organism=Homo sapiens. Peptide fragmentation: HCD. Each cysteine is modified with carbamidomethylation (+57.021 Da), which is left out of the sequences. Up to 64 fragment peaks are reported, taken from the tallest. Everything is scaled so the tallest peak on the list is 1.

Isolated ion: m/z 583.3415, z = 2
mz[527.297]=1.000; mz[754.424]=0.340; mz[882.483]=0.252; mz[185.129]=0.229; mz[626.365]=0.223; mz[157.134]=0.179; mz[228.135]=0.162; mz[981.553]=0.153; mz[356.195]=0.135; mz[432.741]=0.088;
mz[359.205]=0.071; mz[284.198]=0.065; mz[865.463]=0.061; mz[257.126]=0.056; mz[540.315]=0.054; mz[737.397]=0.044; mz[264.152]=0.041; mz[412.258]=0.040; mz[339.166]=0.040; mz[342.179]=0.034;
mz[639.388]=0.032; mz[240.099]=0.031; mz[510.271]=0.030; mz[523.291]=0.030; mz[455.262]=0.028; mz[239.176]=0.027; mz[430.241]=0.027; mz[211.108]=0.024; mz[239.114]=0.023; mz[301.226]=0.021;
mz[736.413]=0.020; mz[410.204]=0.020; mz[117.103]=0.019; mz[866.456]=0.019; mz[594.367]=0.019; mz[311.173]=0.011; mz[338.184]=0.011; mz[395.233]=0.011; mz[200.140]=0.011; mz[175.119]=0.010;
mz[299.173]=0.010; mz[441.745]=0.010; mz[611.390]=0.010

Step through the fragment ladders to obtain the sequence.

Converting the precursor at m/z 583.3415 (2+) to neutral mass gives 1164.668 Da.

y ions in order from the C-terminus, measured from water plus a proton (19.018):
y1 175.119: +156.101 = R
y3 359.205: +184.086 = a gap consistent with P + S
y4 430.241: +71.036 = A
y5 527.297: +97.056 = P
y6 626.365: +99.068 = V
y7 754.424: +128.059 = Q
y8 882.483: +128.059 = Q
y9 981.553: +99.070 = V
Subtracting the last y ion from MH+: 184.12 = a gap consistent with A + L/I

Here is the b series, read from the N-terminus and starting from a proton (1.007):
b2 185.129: +184.122 = a gap consistent with A + L/I
b3 284.198: +99.069 = V
b4 412.258: +128.060 = Q
b5 540.315: +128.057 = Q
b6 639.388: +99.073 = V

From these steps alone: {184.122}VQQVPA{184.086}R.

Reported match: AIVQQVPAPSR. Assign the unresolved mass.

Gap 184.122 -> AI (184.121)
Gap 184.086 -> PS (184.085)
The peptide's calculated mass is 1164.662 Da.

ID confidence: 0.99
Peak assignments: a2 (157.13) | y1 (175.12) | b2 (185.13) | internal-VQ-CO (200.14) | internal-VQ (228.14) | internal-QQ (257.13) | y5 2+ (264.15) | b3 (284.20) | y3-NH3 (342.18) | internal-VQQ (356.20) | y3 (359.21) | b4-NH3 (395.23) | b4 (412.26) | y4 (430.24) | y8-H2O 2+ (432.74) | y8 2+ (441.75) | internal-VQQV (455.26) | y5-NH3 (510.27) | b5-NH3 (523.29) | y5 (527.30) | b5 (540.32) | a6 (611.39) | y6 (626.37) | b6 (639.39) | y7-H2O (736.41) | y7-NH3 (737.40) | y7 (754.42) | y8-NH3 (865.46) | y8 (882.48) | y9 (981.55)